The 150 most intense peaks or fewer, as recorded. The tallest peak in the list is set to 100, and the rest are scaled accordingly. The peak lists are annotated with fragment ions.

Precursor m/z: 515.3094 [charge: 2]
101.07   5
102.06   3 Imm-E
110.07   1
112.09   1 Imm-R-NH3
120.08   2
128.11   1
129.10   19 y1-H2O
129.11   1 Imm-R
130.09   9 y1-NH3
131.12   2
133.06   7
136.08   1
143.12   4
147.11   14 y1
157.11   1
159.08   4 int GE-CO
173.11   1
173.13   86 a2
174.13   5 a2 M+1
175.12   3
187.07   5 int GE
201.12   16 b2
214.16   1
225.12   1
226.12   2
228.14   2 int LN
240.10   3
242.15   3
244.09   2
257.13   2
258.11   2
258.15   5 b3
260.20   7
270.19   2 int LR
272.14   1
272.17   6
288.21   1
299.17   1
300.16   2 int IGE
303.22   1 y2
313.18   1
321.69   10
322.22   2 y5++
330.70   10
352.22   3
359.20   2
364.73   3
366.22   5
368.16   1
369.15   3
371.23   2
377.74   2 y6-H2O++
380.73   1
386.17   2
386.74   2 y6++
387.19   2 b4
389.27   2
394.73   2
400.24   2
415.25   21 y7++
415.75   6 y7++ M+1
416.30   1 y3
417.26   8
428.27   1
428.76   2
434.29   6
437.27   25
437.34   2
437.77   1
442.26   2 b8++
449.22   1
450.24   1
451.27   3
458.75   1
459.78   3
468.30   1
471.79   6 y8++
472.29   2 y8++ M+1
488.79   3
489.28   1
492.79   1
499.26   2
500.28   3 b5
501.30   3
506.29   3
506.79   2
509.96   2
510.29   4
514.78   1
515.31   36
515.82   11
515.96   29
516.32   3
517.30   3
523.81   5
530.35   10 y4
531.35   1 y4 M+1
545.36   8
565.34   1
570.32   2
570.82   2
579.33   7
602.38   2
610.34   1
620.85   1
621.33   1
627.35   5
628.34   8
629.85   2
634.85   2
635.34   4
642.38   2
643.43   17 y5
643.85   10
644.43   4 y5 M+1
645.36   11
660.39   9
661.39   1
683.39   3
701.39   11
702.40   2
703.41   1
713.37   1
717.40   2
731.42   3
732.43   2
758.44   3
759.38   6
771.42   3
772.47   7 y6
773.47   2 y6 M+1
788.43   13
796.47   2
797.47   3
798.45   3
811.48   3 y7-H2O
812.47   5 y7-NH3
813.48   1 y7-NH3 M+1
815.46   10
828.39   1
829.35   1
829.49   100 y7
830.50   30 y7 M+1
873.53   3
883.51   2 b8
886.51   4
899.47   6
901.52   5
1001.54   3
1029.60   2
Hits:
#1 SIGELNLRK	secure, 98%
Chemical formula: C44H80N14O14
Monoisotopic mass: 1028.5978 Da
Mass error: +6.2 ppm
Backbone bonds with an ion: 8 of 8
Stretches of unproven order: none

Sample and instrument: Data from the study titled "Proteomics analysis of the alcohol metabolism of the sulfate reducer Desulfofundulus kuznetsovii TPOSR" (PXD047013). Source organism: Desulfofundulus sp. TPOSR. Cell pellets sonicated in Tris-HCl, reduced (DTT), denatured (urea), alkylated (acrylamide), protein aggregation capture on magnetic beads, trypsin digestion, C8 cleanup; nanoLC C18 50 min gradient, Orbitrap Exploris 480 MS/MS, label-free quantification. Experimental condition: strain: TPOSR (DSM 110707); genome: GCF_011393055.1; material: cells; treatment: lactate (20 mM) as electron donor; time: mid-exponential phase. The proteins had been digested by trypsin. Data were collected with HCD fragmentation on Orbitrap Exploris 480.